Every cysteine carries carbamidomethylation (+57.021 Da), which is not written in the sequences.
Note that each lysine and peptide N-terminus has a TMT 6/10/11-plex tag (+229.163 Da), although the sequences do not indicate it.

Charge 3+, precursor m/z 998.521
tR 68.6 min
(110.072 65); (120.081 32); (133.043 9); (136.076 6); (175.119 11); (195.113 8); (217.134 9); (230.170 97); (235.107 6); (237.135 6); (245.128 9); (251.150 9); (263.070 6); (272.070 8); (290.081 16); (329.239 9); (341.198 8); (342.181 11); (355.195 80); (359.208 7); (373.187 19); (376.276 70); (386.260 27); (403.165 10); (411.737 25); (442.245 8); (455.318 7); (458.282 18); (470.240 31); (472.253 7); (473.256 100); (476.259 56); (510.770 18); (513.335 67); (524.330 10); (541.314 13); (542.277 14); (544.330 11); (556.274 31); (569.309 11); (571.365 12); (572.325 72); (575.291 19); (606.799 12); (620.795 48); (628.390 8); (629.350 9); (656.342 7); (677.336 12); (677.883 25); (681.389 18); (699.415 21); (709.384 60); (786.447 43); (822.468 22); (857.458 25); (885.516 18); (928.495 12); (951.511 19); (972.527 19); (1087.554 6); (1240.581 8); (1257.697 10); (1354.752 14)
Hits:
* GADVHLECELQGTPPFQVSWHK - 0.99
Mods: only the fixed ones
Molecular formula: C129[13C]8H207N33[15N]2O38S
Explained intensity: 81%
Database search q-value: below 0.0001
Protein: Titin (Ttn, A2ASS6)
Organism: Mus musculus
Peaks accounted for:
mz,ion
110.07,H immonium
120.08,F immonium
133.04,C(cam) immonium
195.11,int PP
217.13,int PF-CO
230.17,intact tag
237.14,int VH
245.13,int PF
251.15,int HL
272.07,int EC-H2O
290.08,int EC
342.18,int PPF
355.20,b5(2+)
373.19,int PFQ
376.28,y1
403.17,int LEC
411.74,b6(2+)
470.24,int PPFQ
472.25,int PFQV
473.26,b3
476.26,b7(2+)
513.34,y2
544.33,a4
556.27,b8(2+)
569.31,int PPFQV
572.33,b4
620.80,b9(2+)
629.35,y8(2+)
656.34,int PPFQVS
677.34,b10(2+)
677.88,y9(2+)
681.39,a5
699.42,y3
709.38,b5
786.45,y4
822.47,b6
885.52,y5
951.51,b7
1240.58,b9
1257.70,y8
1354.75,y9

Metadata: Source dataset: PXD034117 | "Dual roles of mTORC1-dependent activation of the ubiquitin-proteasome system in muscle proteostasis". Sample species: Mus musculus. Experimental condition: material: skeletal muscle. Protein cleavage by trypsin. The instrument used was Q Exactive HF.